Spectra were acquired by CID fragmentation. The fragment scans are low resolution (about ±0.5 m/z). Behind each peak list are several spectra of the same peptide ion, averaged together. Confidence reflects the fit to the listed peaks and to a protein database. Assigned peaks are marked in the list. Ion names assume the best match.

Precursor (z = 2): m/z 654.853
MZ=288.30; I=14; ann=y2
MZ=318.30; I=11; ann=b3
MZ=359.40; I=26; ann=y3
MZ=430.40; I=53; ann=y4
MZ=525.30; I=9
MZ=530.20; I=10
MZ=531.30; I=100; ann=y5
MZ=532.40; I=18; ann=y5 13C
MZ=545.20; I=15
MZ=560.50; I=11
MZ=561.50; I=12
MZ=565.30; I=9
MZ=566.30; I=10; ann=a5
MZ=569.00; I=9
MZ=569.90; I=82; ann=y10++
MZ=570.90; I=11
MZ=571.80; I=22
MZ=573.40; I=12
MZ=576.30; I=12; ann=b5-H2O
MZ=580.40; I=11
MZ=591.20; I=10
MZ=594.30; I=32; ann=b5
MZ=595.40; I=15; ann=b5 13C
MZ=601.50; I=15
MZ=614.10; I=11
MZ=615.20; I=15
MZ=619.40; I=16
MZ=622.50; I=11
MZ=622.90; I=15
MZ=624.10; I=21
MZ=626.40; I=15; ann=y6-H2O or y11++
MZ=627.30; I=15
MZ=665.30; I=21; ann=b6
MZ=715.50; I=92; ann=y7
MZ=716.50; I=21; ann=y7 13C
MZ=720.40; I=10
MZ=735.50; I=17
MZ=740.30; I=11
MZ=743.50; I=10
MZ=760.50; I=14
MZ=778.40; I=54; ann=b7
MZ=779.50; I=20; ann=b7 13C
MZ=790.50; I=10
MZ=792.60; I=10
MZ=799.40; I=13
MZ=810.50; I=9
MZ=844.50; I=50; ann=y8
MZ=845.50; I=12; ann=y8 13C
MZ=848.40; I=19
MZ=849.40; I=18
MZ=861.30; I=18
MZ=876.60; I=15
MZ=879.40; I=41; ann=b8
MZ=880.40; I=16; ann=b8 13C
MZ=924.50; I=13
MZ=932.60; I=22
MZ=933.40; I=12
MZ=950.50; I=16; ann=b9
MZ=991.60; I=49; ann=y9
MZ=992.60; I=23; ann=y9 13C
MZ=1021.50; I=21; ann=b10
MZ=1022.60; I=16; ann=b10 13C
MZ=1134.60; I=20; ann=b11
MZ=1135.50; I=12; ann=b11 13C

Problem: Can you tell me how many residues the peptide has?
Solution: It contains 12 residues.

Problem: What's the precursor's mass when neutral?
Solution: The neutral mass is 1307.691 Da, from (m/z − 1.00728) × 2.

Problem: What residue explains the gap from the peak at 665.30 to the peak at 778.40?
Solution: Spacing 113.10 -> leucine or isoleucine (L/I), residue mass 113.08.

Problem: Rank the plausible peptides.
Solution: GLM[Oxidation]FEALTAAIR
Posterior probability: 0.99
Other candidates: none in contention

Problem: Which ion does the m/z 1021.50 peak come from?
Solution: The annotation at m/z 1021.50 is b10, which stands for the first 10 residues (GLMFEALTAA), charge 1+.

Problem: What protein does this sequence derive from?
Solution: [Ribosomal protein uS5]-alanine N-acetyltransferase (rimJ, P0A948), residues 119 to 130.